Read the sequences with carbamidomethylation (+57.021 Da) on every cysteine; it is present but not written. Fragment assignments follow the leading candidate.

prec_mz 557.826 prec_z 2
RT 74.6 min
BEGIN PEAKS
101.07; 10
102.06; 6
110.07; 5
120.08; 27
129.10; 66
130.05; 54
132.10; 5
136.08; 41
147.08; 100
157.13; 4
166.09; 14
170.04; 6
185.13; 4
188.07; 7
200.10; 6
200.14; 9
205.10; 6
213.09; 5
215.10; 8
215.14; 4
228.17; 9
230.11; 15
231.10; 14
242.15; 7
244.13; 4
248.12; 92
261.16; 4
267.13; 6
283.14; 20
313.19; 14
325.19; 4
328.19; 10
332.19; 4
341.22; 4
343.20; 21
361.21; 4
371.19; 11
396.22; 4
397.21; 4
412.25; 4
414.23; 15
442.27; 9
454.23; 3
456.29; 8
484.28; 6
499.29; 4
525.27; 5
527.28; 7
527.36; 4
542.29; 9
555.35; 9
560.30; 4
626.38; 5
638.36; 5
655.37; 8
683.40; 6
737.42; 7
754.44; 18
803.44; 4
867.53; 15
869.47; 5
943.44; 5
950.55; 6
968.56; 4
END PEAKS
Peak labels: 147.08 = y1 | 248.12 = y2 | 130.05 = y1-NH3 | 343.20 = b3 | 754.44 = b7 | 230.11 = y2-H2O | 867.53 = b8 | 414.23 = y4-H2O | 231.10 = y2-NH3 | 313.19 = int(IQA) | 328.19 = int(DVI) | 101.07 = imm. Q | 542.29 = y5-H2O | 555.35 = b5 | 442.27 = b4 | 228.17 = b2 | 655.37 = y6-H2O | 215.10 = int(DV) | 737.42 = b7-NH3 | 242.15 = int(IQ) | 683.40 = b6 | 200.10 = int(QA) | 869.47 = y8-H2O | 215.14 = int(LT) | 325.19 = b3-H2O | 361.21 = y3 | 157.13 = int(AL-CO) | 412.25 = int(VIQA) | 244.13 = int(KD) | 499.29 = y9-H2O^2 | 185.13 = int(AL) | 341.22 = int(VIQ) | 527.36 = a5 | 560.30 = y5
Proposed sequence: VKDVIQALTQ
How sure: 99%
Competing matches: none found
Chemical formula: C49H87N13O16; Theoretical neutral mass: 1113.6394 Da; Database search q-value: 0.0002; Protein: AP-3 complex subunit beta-2 (AP3B2, Q13367); Position in protein: 1073-1082; Species: Homo sapiens; Residues whose order the peaks leave open: V1-K2

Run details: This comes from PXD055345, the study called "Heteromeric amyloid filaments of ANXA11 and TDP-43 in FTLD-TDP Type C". In terms of species, the sample is from Homo sapiens. Proteins were cut into peptides with chymotrypsin. Fragment spectra were generated by HCD and measured on Q Exactive Plus.